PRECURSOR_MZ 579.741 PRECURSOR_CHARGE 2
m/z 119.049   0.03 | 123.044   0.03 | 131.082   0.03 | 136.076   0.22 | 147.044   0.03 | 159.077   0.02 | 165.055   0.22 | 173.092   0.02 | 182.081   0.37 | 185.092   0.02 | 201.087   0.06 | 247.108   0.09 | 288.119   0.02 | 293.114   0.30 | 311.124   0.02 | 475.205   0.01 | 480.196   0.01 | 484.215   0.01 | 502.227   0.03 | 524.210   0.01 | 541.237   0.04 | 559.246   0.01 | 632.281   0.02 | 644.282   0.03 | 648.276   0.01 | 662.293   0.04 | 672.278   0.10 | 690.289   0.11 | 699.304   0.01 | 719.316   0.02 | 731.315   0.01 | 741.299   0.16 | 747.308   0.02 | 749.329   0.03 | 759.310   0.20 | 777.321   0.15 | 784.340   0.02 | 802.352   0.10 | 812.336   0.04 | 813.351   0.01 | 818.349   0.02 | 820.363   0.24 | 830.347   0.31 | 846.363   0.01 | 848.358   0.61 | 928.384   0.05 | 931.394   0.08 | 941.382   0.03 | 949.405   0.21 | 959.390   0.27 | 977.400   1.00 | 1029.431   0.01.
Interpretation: ETDRGMSAEY
Confidence: very high, 99%
Modified residues: none
Formula: C46H71N13O20S
Calculated mass: 1157.4659 Da
Explained intensity: 82%
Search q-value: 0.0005
From protein: Sorting and assembly machinery component 50 homolog (SAMM50, Q9Y512)
Location: 206-215
Taxon: Homo sapiens
Neutral mass: 1157.467 Da
Annotation:
m/z 182.08: y1
m/z 311.12: y2
m/z 813.35: y7
m/z 928.38: y8
m/z 1029.43: y9
m/z 502.23: b4
m/z 559.25: b5
m/z 690.29: b6
m/z 777.32: b7
m/z 848.36: b8
m/z 977.40: b9
m/z 293.11: y2-H2O
m/z 484.22: b4-H2O
m/z 541.24: b5-H2O
m/z 672.28: b6-H2O
m/z 759.31: b7-H2O
m/z 830.35: b8-H2O
m/z 959.39: b9-H2O
m/z 480.20: b9-H2O²⁺
m/z 662.29: a6
m/z 749.33: a7
m/z 820.36: a8
m/z 949.41: a9
m/z 131.08: SA-CO internal
m/z 159.08: SA internal
m/z 173.09: AE-CO internal
m/z 201.09: AE internal
m/z 288.12: SAE internal
m/z 136.08: Y immonium

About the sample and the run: The sample is from Homo sapiens. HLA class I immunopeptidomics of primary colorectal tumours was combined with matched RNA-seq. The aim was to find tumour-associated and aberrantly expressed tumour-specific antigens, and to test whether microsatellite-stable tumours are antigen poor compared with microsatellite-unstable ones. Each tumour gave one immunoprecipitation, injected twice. Recorded for this sample: material: primary tumor tissue (colon); clinical group: colorectal adenocarcinoma; extract: HLA class I peptides (W6/32 immunoprecipitation). No protease was used to prepare these peptides. Measurements were performed with Orbitrap Ascend as the instrument.